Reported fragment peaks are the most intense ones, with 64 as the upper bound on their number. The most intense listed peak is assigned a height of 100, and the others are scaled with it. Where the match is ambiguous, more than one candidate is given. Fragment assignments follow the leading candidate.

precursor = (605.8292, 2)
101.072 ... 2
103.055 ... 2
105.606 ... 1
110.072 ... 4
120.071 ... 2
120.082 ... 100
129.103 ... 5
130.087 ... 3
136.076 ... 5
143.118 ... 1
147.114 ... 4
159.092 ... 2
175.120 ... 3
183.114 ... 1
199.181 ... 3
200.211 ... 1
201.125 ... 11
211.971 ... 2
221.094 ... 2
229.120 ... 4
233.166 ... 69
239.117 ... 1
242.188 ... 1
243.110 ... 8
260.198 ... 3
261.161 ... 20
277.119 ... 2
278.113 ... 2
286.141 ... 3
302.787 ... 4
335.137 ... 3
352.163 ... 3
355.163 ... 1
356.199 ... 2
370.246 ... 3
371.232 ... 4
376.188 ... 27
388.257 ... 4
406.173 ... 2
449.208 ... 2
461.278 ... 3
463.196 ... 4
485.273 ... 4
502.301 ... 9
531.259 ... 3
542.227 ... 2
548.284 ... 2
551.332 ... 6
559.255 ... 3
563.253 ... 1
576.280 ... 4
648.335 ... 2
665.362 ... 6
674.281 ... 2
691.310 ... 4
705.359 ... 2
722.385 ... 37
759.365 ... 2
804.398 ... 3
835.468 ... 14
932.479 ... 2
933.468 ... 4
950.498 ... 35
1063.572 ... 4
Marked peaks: 147.114 is y1 +K, 260.198 is y2 +L, 388.257 is y3 +Q, 502.301 is y4 +N, 665.362 is y5 +Y, 722.385 is y6 +G, 835.468 is y7 +I, 950.498 is y8 +D, 261.161 is b2 +FL, 376.188 is b3 +D, 129.103 is y1-H2O, 130.087 is y1-NH3, 242.188 is y2-H2O, 370.246 is y3-H2O, 371.232 is y3-NH3, 485.273 is y4-NH3, 648.335 is y5-NH3, 705.359 is y6-NH3, 932.479 is y8-H2O, 933.468 is y8-NH3, 233.166 is a2, 201.125 is LD-CO internal, 221.094 is GY internal, 229.120 is LD internal, 243.110 is NQ internal, 278.113 is YN internal, 286.141 is DIG internal, 335.137 is GYN internal, 406.173 is YNQ internal, 449.208 is DIGY internal, 463.196 is GYNQ internal, 101.072 is Imm-Q, 120.082 is Imm-F, 136.076 is Imm-Y
Match: FLDIGYNQLK
Confidence: 99%
PTMs: none; Elemental formula: C57H87N13O16; Mass error: +3.7 ppm; Bonds covered: 8 of 9; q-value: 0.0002; Residues the ladder does not order: F1-L2

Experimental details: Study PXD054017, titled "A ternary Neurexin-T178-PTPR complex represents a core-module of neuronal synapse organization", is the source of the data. Species in the dataset: Mus musculus and Rattus norvegicus. Proteins were digested with trypsin. Fragmentation technique: HCD.